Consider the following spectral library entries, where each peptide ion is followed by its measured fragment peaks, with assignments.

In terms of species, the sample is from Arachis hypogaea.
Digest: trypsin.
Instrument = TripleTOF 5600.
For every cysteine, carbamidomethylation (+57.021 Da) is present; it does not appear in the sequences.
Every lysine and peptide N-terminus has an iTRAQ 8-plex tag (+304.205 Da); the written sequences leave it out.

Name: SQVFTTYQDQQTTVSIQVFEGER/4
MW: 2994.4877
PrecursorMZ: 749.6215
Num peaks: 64
110.07 16
136.08 74 imm. Y
143.11 17
145.10 18
159.09 16
175.12 46 y1
185.09 23
201.12 17
201.18 29
219.19 21
253.08 32
255.09 24
257.09 21
259.09 100
305.21 32
329.18 19 int SIQ
361.18 36 y3
374.23 16
392.24 20 b1
417.21 35
417.23 31
418.30 27
434.25 20
451.31 23
490.22 42 y4
502.29 28 b2-H2O
520.28 27
520.30 91 b2
552.37 16
589.29 16
591.37 21 a3
619.34 25
619.36 85
619.37 16 b3
619.38 51
619.40 20
637.28 26
637.30 93 y5
682.40 19
736.34 17
736.36 57 y6
736.38 19
766.43 46 b4
793.47 23
797.41 49
797.43 85
797.46 17
847.41 16 y7-NH3
864.39 41
864.42 64 y7
867.47 19 b5
910.51 52
950.51 34 b6-H2O
950.56 16
968.52 17 b6
977.52 17 y8
1064.50 45
1064.53 78 y9
1064.58 28
1163.58 17 y10
1193.68 17
1240.70 36
1365.71 21 y12
1497.84 34
Estimated confidence: confident, 99%

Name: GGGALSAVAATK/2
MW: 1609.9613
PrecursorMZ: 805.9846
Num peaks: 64
138.06 2
141.10 2
143.10 3
145.11 4
147.11 3
159.11 2
163.10 3
201.18 10
201.19 2
203.18 2
205.19 2
219.19 8
219.20 2
221.19 2
305.21 4
323.19 2
323.23 3
362.24 4 b1
369.26 3
419.25 2 b2
451.31 5 y1
476.27 4
519.31 3
547.31 7 b4
552.37 2 y2
578.34 5
623.39 3 y3
632.39 2
660.37 7
729.39 3
747.39 2
747.44 2 b6
759.39 3
787.45 2
791.47 3
793.50 2 y5
794.49 2
797.46 2
800.45 5 b7-H2O
818.44 5
818.48 3 b7
864.54 2 y6
917.52 8 b8
917.55 2
932.54 2
951.59 4 y7
961.50 3
988.58 4 b9
1059.62 3 b10
1093.58 2
1148.57 3
1160.68 2
1260.64 3
1306.73 7
1306.78 7
1306.84 5
1307.71 2
1307.76 2
1308.74 2
1390.76 2
1392.76 5
1454.82 3
1468.88 2
1610.95 100
Estimated confidence: confident, 99%

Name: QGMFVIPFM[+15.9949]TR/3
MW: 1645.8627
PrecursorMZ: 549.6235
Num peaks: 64
104.05 19 imm. M
110.07 19
136.07 10
136.08 10
141.10 16
143.10 17
145.10 19
147.11 19
153.11 14
159.11 15
175.12 24 y1
201.18 43
203.18 20
217.13 21
219.19 22
221.19 12
245.13 12
272.14 15
276.17 11 y2
284.13 11
289.16 31
289.17 14
305.21 28 intact tag
323.22 15
376.25 17
376.27 11
404.19 12
404.27 13
405.28 12 a1
420.23 82
420.25 40
433.27 46 b1
451.32 18
489.30 13
490.28 97 b2
503.35 13
519.31 33
539.30 11
576.30 13
591.29 15
593.33 31 a3
603.29 11
603.32 100 b3-H2O
603.36 15
620.33 10
621.33 85 b3
621.37 16
667.32 33 y5
667.35 18
716.41 20
719.35 15
719.39 18
720.36 11
737.34 12
737.37 16
737.39 10
738.37 22
768.38 36
768.41 50 b4
771.39 12
780.40 11 y6
808.39 11
809.43 14
867.45 27 b5
Estimated confidence: confident, 99%

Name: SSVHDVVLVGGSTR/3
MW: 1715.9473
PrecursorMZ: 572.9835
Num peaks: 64
110.07 92 imm. H
136.08 7
143.10 9
145.11 7
147.11 9
158.09 10 y1-NH3
161.11 6
163.11 7
175.12 21 y1
181.11 9
185.17 10
187.11 8 int SV
201.18 10
203.18 5
215.11 9
219.19 9
232.14 6
233.13 7
235.08 6
253.09 36 int HD
259.14 9 y2-NH3
305.21 6
314.17 6 int DVV
352.17 7
374.23 9
392.23 6
392.25 12 b1
420.22 8 y4
436.24 6
443.25 7
449.26 6
460.21 6 y5-NH3
461.25 6
461.26 29 b2-H2O
461.28 18
477.24 36 y5
479.27 48 b2
532.33 13
550.35 28 a3
560.33 20 b3-H2O
560.36 7
576.29 19
576.31 33 y6
578.33 56 b3
578.36 26
689.39 41 y7
689.41 22
696.36 9
715.40 20 b4
758.42 11
788.45 26 y8
788.48 20
789.44 6
830.43 100 b5
830.46 6
887.51 13
887.54 15 y9
901.50 16
929.50 40 b6
1002.53 12
1002.56 18 y10
1002.60 7
1028.57 13 b7
1141.64 5 b8
Estimated confidence: confident, 99%